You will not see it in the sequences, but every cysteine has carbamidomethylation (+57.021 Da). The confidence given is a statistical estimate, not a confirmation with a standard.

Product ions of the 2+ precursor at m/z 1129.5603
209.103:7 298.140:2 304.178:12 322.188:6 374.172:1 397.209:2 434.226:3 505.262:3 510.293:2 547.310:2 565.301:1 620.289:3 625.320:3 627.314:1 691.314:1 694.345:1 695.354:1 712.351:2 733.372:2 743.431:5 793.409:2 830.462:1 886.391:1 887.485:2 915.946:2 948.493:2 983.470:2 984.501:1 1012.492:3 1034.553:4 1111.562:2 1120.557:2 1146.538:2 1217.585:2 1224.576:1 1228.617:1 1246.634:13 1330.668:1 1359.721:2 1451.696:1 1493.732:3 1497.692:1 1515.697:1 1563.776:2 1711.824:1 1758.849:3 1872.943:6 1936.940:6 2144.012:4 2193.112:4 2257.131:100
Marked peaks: 209.10: b2, 304.18: b3-H2O, 322.19: b3, 374.17: internal PFE, 434.23: y4, 547.31: y5, 691.31: internal PFEGM[Oxidation]L, 695.35: b6, 743.43: y7, 830.46: y8, 887.49: y9, 948.49: b9-CH4SO, 984.50: a9, 1012.49: b9, 1034.55: y10, 1120.56: precursor-H2O++, 1224.58: b11, 1228.62: y12-H2O, 1246.63: y12, 1359.72: y13, 1451.70: b14-CH4SO, 1497.69: b14-H2O, 1515.70: b14, 1563.78: y15, 1711.82: b16, 1872.94: y18-CH4SO, 1936.94: y18
Leading candidate: HALPFEGM[Oxidation]LPDFGSPVIEGTK
Conf.: 0.99
Modifications: oxidation on M8
Elemental formula: C103H156N24O31S
Theoretical neutral mass: 2257.1089 Da
Precursor mass error: -1.3 ppm
Intensity explained: 38%
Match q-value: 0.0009
Protein match: Acetyl-CoA carboxylase (ACC1, Q00955)
Residues whose order the peaks leave open: H1-A2, P4-E6, G7-M8, P10-D11, P15-V16, E18-K21

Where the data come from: Sample source (organism): Saccharomyces cerevisiae. Conditions of this sample: material: affinity pull-down eluate. Peptides were produced with trypsin as the protease. The spectra were recorded on Orbitrap Fusion Lumos. The peak lists were processed by MaxQuant, which moves fragments of known charge to their 1+ m/z.